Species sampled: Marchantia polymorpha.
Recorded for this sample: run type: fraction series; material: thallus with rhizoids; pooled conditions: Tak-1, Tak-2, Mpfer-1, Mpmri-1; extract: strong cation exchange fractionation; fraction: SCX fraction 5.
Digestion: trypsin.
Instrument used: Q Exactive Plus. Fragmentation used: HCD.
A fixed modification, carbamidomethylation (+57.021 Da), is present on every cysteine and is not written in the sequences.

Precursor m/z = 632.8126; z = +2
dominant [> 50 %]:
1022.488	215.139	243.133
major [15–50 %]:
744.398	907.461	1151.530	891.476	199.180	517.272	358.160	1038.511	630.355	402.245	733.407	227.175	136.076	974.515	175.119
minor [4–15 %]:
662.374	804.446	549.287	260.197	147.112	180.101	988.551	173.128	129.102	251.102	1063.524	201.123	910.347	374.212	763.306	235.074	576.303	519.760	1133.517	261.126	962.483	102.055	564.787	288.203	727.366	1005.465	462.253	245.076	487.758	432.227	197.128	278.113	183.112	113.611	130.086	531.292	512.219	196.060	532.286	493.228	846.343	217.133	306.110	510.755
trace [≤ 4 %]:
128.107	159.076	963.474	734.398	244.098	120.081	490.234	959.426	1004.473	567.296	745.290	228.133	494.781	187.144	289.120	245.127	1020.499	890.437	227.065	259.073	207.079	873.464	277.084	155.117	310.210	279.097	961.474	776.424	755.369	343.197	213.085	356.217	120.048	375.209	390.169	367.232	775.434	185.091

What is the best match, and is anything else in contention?
IEDYNLDNIR
Estimated confidence: 99%
Could also be: none

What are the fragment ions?
175.12  y1
288.20  y2
402.25  y3
517.27  y4
630.36  y5
744.40  y6
907.46  y7
1022.49  y8
1151.53  y9
243.13  b2
358.16  b3
727.37  y6-NH3
890.44  y7-NH3
1004.47  y8-H2O
1005.47  y8-NH3
1133.52  y9-H2O
846.34  b7-NH3
215.14  a2
227.07  int ED-H2O
228.13  int NL
245.08  int ED
251.10  int DY-CO
278.11  int YN
279.10  int DY
102.06  imm(E)
136.08  imm(Y)
Probably mixed in: ILM(ox)SAALSSDLK [z=2] - y1 147.11, b2 227.18, y2 260.20, b3 374.21, y4 462.25, y5 549.29, y6 662.37, y7 733.41, y8 804.45, y9 891.48, y10 1038.51